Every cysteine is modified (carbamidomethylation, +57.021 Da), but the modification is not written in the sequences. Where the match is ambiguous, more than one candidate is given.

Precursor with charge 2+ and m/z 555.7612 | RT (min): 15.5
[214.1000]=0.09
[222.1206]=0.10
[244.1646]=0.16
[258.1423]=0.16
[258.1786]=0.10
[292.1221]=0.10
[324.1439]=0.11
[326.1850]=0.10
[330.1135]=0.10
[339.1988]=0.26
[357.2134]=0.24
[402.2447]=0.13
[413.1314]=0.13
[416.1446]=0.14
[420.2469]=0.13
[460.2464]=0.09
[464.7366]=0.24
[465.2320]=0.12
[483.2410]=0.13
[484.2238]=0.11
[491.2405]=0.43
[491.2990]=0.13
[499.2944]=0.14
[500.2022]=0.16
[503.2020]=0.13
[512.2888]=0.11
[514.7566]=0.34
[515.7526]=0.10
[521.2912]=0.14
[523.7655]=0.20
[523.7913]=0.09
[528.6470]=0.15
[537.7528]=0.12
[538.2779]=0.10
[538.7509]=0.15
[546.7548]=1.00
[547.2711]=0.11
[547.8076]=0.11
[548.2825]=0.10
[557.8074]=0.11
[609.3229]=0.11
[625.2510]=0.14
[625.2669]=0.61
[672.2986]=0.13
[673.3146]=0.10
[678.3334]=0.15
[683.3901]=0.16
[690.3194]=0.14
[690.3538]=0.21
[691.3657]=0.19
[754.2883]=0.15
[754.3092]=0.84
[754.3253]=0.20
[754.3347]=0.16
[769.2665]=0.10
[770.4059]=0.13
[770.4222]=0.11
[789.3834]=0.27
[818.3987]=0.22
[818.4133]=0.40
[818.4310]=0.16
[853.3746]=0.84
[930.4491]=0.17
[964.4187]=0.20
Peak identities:
m/z 625.2669: y5
m/z 754.3092: y6
m/z 853.3746: y7
m/z 491.2405: y8^2+
m/z 258.1423: b2
m/z 357.2134: b3
m/z 964.4187: b8
m/z 789.3834: y7-CH4SO
m/z 339.1988: b3-H2O
m/z 523.7655: parent-CH4SO^2+
m/z 546.7548: parent-H2O^2+
Best hit: EKVEAMM(ox)EK (0.50) or EKVEAM(ox)MEK (0.45)
The fragments leave the site open.
Protein: OsmC family peroxiredoxin (NEF87_001101, A0ABY6HMS8) | Species: Candidatus Lokiarchaeum | Measured neutral mass: 1109.508 Da

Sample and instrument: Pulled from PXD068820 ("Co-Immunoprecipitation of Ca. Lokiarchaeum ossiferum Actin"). The specimen is from Candidatus Lokiarchaeum ossiferum. Experimental condition: material: formaldehyde-crosslinked cell lysate; treatment: IgG beads (control); extract: immunoprecipitation, on-bead digest. The peptides come from proteins digested with trypsin. Run on timsTOF HT.